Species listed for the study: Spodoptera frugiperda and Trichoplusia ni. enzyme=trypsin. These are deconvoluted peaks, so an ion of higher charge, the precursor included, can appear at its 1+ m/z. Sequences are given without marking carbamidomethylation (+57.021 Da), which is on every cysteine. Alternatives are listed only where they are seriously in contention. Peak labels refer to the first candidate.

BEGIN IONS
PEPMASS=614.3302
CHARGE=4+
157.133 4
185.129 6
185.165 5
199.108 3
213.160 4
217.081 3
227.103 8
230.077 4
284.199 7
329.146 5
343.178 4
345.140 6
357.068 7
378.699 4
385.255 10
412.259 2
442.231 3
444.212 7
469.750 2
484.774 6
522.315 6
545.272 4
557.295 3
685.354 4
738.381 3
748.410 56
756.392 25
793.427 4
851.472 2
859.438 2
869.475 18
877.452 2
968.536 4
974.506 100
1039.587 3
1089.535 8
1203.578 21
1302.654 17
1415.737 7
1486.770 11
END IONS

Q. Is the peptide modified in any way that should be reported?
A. No modification to report.

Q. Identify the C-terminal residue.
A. Arginine (R).

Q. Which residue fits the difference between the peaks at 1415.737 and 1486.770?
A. The gap comes to 71.033. The residue that fits is alanine (A), residue mass 71.037.

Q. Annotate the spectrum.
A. y(3) +PLR = 385.255 | y(4) +H = 522.315 | y(6) +PE = 748.410 | y(7) +E = 877.452 | y(8) +P = 974.506 | y(9) +D = 1089.535 | y(9)++ = 545.272 | y(10) +N = 1203.578 | y(11) +V = 1302.654 | y(12) +L = 1415.737 | y(13) +A = 1486.770 | y(14)++ +V = 793.427 | b(2) +TD = 217.081 | b(3) +Q = 345.140 | b(4) +V = 444.212 | b(5) +I = 557.295 | b(6) +Q = 685.354 | b(7) +A = 756.392 | b(8) +L = 869.475 | b(9) +V = 968.536 | b(10) +A = 1039.587 | y(7)-H2O = 859.438 | b(7)-H2O = 738.381 | b(8)-H2O = 851.472 | internal AL-CO = 157.133 | internal AL = 185.129 | internal VI-CO = 185.165 | internal PE-CO = 199.108 | internal VI = 213.160 | internal PE = 227.103 | internal ND = 230.077 | internal ALV = 284.199 | internal VND = 329.146 | internal VIQA = 412.259 | internal LVND = 442.231

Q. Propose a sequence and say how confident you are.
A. TDQVIQALVALVNDPEPEHPLR
Match confidence: near certain, 99%

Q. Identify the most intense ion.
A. The peak at m/z 974.506 belongs to y(8), i.e. the last 8 residues (PEPEHPLR), charge 1+.

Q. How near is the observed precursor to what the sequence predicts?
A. Computed m/z 614.3301, giving +0.1 ppm error.